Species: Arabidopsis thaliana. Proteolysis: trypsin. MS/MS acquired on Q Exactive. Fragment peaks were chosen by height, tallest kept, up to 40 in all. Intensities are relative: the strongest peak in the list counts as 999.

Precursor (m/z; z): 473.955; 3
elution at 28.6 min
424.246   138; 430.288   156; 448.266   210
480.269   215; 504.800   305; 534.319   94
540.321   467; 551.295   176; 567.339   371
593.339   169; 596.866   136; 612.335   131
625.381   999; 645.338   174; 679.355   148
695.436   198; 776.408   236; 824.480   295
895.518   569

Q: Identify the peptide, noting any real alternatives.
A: {"AVGLALAEKHLAAR": "almost certain"}

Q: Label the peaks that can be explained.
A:
- y4, 430.288
- y8^2, 448.266
- y9^2, 504.800
- y10^2, 540.321
- y5, 567.339
- y11^2, 596.866
- y12^2, 625.381
- y6, 695.436
- y7, 824.480
- y8, 895.518